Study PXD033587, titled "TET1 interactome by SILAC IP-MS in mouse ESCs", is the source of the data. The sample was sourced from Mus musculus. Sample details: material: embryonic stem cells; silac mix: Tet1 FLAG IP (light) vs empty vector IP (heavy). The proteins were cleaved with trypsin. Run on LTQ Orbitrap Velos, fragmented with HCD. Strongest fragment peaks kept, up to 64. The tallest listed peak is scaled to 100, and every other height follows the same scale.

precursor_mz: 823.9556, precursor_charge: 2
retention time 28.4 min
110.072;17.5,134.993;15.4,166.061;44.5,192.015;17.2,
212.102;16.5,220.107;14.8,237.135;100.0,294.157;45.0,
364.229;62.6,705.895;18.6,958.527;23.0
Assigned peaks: 364.229 = y3 +PNK[Label:13C(6)]; 705.895 = y14++; 237.135 = b2 +VH; 294.157 = b3 +G; 212.102 = internal-PN; 110.072 = imm. H
Candidates:
1. VHGPGIQSGTTNK[Label:13C(6)]PNK[Label:13C(6)] | 0.90
Chemical formula: C57[13C]12H115N23O23; Calculated monoisotopic mass: 1645.8939 Da; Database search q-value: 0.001; Source protein: Filamin-A (Flna, Q8BTM8); Protein's organism: Mus musculus; Neutral mass: 1645.897 Da; Order taken from the database: V1-H2, P4-K13, P14-K16